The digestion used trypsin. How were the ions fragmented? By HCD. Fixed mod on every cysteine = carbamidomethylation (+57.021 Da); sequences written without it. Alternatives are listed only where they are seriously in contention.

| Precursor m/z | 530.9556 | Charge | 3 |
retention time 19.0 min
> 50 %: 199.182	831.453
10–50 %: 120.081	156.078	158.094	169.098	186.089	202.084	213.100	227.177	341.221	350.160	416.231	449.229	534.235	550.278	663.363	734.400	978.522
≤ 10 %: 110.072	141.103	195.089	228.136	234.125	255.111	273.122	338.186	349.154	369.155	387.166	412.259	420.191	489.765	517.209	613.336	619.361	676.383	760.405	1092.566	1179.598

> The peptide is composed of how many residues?
Residues: 15.

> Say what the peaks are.
y1 at 156.078; y2 at 213.100; y3 at 350.160; y4 at 449.229; y5 at 550.278; y6 at 663.363; y7 at 734.400; y8 at 831.453; y8^2 at 416.231; y9 at 978.522; y9^2 at 489.765; y10 at 1092.566; y11 at 1179.598; b2 at 227.177; b3 at 341.221; b4 at 412.259; b6 at 613.336; b7 at 760.405; y2-H2O at 195.089; a2 at 199.182; int. PA-CO at 141.103; int. NA-CO at 158.094; int. PA at 169.098; int. NA at 186.089; int. SN at 202.084; int. LN at 228.136; int. NAS-H2O at 255.111; int. NAS at 273.122; int. TVH at 338.186; int. SNF at 349.154; int. NASN at 387.166; int. ASNF at 420.191; int. PAITVH at 619.361; immonium H at 110.072; immonium F at 120.081

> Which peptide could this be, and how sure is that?
1. LLNASNFPAITVHGH [0.99]

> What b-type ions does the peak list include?
b2, b3, b4, b6 and b7.

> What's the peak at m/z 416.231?
m/z 416.231 is labelled y8^2, which refers to the last 8 residues (PAITVHGH), charge 2+.

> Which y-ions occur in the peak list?
y1, y2, y3, y4, y5, y6, y7, y8, y9, y10 and y11.